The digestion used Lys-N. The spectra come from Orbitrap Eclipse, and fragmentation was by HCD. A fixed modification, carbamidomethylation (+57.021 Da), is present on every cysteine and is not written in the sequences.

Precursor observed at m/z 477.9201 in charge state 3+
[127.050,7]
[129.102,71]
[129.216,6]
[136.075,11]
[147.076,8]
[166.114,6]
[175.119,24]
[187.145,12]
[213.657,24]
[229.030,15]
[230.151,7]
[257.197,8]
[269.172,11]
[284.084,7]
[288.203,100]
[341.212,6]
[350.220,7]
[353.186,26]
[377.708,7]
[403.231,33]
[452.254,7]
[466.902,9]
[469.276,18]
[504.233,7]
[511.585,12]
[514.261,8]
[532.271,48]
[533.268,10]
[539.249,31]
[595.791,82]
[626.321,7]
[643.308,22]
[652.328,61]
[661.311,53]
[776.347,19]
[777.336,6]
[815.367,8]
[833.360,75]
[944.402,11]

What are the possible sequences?
KKTIQGDEEDLR
ID confidence: 99%

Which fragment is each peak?
175.119 [y(1)], 288.203 [y(2)], 403.231 [y(3)], 532.271 [y(4)], 661.311 [y(5)], 776.347 [y(6)], 833.360 [y(7)], 652.328 [y(11)^2], 257.197 [b(2)], 129.102 [b(2)^2], 514.261 [y(4)-H2O], 643.308 [y(5)-H2O], 944.402 [y(8)-NH3], 377.708 [b(7)-NH3^2], 230.151 [int KT]